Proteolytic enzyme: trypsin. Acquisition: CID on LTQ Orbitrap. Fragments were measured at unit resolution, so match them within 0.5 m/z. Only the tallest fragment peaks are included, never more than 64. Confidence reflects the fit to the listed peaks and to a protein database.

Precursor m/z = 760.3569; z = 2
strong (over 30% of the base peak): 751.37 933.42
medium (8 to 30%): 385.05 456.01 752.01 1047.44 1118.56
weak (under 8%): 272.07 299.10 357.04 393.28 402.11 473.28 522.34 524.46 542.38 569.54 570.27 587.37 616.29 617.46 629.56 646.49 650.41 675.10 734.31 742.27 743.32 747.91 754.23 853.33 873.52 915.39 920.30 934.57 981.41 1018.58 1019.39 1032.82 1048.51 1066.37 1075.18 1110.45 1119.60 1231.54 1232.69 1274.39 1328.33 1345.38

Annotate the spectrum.
522.34,y4
650.41,y5
933.42,y7
1047.44,y8
524.46,y8^2
1118.56,y9
1231.54,y10
587.37,b5
385.05,b3-17
456.01,b4-17
570.27,b5-17
853.33,b7-17
751.37,precursor-18^2
934.57,y7 M+1
1048.51,y8 M+1
1119.60,y9 M+1
1232.69,y10 M+1

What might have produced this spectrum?
  QC[+57.0215]IANPWQEFAR | 99%

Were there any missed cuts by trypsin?
Zero.

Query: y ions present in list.
y4, y5, y7, y8, y9 and y10.

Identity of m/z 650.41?
m/z 650.41: y5, the last 5 residues (QEFAR), charge 1+.